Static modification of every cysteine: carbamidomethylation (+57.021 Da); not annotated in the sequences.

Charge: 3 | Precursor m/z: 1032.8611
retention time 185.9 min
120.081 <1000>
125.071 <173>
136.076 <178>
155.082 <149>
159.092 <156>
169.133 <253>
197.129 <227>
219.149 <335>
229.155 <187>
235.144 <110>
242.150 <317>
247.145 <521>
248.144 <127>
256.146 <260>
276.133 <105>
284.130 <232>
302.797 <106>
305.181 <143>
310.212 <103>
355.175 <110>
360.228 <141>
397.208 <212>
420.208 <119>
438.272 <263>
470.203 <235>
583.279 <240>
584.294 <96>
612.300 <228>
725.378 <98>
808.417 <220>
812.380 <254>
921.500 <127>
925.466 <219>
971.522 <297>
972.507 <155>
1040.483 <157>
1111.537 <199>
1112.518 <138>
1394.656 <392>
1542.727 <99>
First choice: FVLPGELSGAPVLQFFPWADLTQYDSAK
Confidence: fairly confident, 90%
Modified residues: none | Formula: C148H214N32O41 | Theoretical neutral mass: 3095.5644 Da | Precursor error: -1.0 ppm | Bonds covered: 11 of 27 | Protein's organism: Proteus mirabilis | Precursor neutral mass: 3095.561 Da | Stretches of unproven order: F1-V2, P4-A10, P11-F16, P17-W18, T22-Q23, S26-K28
Interpreted peaks:
120.081 <1000> imm. F
125.071 <173> unknown
136.076 <178> imm. Y
155.082 <149> int PG
159.092 <156> imm. W
169.133 <253> int PV-CO
197.129 <227> int PV
219.149 <335> a2
229.155 <187> unknown
235.144 <110> unknown
242.150 <317> int LQ
247.145 <521> b2
248.144 <127> unknown
256.146 <260> unknown
276.133 <105> int QF
284.130 <232> unknown
302.797 <106> unknown
305.181 <143> y3
310.212 <103> int VLP
355.175 <110> int PWA
360.228 <141> b3
397.208 <212> int LPGE
420.208 <119> y4
438.272 <263> int PVLQ
470.203 <235> int PWAD
583.279 <240> y5
584.294 <96> unknown
612.300 <228> unknown
725.378 <98> unknown
808.417 <220> unknown
812.380 <254> y7
921.500 <127> unknown
925.466 <219> y8
971.522 <297> b10
972.507 <155> unknown
1040.483 <157> y9
1111.537 <199> y10
1112.518 <138> unknown
1394.656 <392> y12
1542.727 <99> unknown

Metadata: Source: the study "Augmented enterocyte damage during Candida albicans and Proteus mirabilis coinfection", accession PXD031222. Organisms in this study: Candida albicans and Proteus mirabilis HI4320. Recorded for this sample: strain: HI4320; medium: KBM cell culture medium; treatment: none (unconditioned medium); time: 5 h. The digestion used trypsin. Acquisition instrument: Q Exactive HF.